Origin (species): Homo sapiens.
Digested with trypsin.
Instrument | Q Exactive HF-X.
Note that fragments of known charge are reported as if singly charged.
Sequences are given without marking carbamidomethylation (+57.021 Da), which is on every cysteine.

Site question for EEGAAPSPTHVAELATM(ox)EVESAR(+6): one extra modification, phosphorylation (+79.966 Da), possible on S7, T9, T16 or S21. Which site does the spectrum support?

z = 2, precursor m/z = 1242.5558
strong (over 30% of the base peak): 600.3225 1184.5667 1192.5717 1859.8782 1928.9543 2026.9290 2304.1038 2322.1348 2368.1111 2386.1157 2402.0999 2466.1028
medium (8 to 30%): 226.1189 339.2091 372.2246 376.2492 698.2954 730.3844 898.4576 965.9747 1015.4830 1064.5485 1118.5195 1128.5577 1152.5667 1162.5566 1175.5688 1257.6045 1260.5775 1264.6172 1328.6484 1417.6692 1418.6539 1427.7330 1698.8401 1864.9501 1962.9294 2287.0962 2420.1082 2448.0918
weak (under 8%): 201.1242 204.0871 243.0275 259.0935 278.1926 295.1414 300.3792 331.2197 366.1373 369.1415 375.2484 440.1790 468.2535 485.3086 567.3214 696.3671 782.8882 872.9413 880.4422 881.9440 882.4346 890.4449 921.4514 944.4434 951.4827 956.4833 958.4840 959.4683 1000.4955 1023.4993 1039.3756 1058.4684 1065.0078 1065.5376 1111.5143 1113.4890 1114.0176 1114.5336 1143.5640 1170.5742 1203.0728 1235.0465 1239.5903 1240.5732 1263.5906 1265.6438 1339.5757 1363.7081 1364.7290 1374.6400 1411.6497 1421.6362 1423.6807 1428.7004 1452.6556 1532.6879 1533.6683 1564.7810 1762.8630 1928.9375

The modification is placed on S7, which gives EEGAAPS(ph)PTHVAELATM(ox)EVESAR(+6). ion(s): y16(2+) at 881.9440 and y16 at 1762.8630 | fits: S7 | does not fit: T9. The ion evidence from y9 at 1015.4830, y10 at 1128.5577 and y12 at 1328.6484 matches a modified S7 and not a modification on T16. Putting the modification on S7 matches y9 at 1015.4830, y10 at 1128.5577 and y12 at 1328.6484; putting it on S21 does not.

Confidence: 90%
Alternative assignments: EEGAAPSPT(ph)HVAELATM(ox)EVESAR(+6) (5%)
Marked peaks (top candidate): 1928.9543 is y18-H3PO4, 2026.9290 is y18, 1328.6484 is y12, 1128.5577 is y10, 1015.4830 is y9, 1257.6045 is y11, 1962.9294 is y18-CH4SO, 1427.7330 is y13, 339.2091 is y3, 1762.8630 is y16, 567.3214 is y5, 944.4434 is y8, 1564.7810 is y14, 881.9440 is y16(2+), 951.4827 is y9-CH4SO, 1039.3756 is b10-H2O, 440.1790 is b5-H2O, 259.0935 is b2, 468.2535 is y4, 1000.4955 is y19-H3PO4(2+), 782.8882 is y14(2+), 872.9413 is y16-H2O(2+), 1240.5732 is y11-NH3, 696.3671 is y6, 1239.5903 is y11-H2O, 369.1415 is b4-H2O